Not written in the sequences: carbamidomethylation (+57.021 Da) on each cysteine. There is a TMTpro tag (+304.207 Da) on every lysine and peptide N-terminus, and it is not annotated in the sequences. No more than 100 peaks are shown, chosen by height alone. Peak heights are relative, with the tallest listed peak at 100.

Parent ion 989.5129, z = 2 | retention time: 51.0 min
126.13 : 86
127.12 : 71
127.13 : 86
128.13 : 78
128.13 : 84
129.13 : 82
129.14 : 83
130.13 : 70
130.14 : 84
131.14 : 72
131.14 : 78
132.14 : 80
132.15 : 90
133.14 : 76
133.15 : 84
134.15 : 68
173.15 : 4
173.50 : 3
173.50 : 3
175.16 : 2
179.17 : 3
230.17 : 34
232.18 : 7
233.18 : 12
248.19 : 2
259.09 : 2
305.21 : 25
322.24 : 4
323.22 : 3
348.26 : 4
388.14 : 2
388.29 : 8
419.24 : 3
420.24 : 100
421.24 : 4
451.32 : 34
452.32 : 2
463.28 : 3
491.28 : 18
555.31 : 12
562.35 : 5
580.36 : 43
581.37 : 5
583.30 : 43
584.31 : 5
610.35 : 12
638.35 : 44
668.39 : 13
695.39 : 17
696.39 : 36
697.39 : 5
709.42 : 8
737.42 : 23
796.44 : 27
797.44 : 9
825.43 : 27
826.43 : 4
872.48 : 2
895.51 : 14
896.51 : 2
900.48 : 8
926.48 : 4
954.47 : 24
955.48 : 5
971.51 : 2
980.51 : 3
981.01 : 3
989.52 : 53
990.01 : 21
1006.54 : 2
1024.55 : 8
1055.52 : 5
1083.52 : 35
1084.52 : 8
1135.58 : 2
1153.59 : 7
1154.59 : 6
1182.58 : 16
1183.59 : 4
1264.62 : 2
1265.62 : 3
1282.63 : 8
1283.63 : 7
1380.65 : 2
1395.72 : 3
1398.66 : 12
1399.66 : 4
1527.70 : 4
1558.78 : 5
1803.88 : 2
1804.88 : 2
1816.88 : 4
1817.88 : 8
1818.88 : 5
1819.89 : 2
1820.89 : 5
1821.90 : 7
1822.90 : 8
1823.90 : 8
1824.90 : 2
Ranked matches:
1. DYIEEEVTDEK (confidence 99%)
Modified residues: only the fixed ones
Chemical formula: C74[13C]14H138N14[15N]4O32
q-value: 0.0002
Order not fixed by the main ion series: none
Assignments: tag reporter 126.13, tag reporter 127.12, tag reporter 127.13, tag reporter 128.13, tag reporter 128.13, tag reporter 129.13, tag reporter 129.14, tag reporter 130.13, tag reporter 130.14, tag reporter 131.14, tag reporter 131.14, tag reporter 132.14, tag reporter 132.15, tag reporter 133.14, tag reporter 133.15, tag reporter 134.15, int EE 259.09, intact tag 305.21, int EEE 388.14, b1 420.24, b1 13C 421.24, y1 451.32, y1 13C 452.32, a2 555.31, y2-H2O 562.35, y2 580.36, y2 13C 581.37, b2 583.30, b2 13C 584.31, a3 668.39, y3 695.39, b3 696.39, b3 13C 697.39, y4 796.44, a4 797.44, b4 825.43, b4 13C 826.43, y5 895.51, y5 13C 896.51, a5 926.48, b5 954.47, b5 13C 955.48, p-H2O(2+) 980.51, p-H2O(2+) 13C 981.01, p(2+) 989.52, p(2+) 13C 990.01, y6-H2O 1006.54, y6 1024.55, a6 1055.52, b6 1083.52, b6 13C 1084.52, y7-H2O 1135.58, y7 1153.59, a7 1154.59, b7 1182.58, b7 13C 1183.59, y8-H2O 1264.62, b8-H2O 1265.62, y8 1282.63, y8 13C 1283.63, b9-H2O 1380.65, y9 1395.72, b9 1398.66, b9 13C 1399.66, b10 1527.70, y10 1558.78

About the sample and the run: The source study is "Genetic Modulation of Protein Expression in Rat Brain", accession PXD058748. organism=Rattus norvegicus. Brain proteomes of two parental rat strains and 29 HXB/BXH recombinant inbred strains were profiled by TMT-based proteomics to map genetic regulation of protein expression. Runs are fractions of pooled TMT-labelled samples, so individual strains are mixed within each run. The sample: material: whole brain. The protein sample was treated with trypsin for digestion. Peptides were fragmented with HCD and the spectra were recorded on Orbitrap Fusion.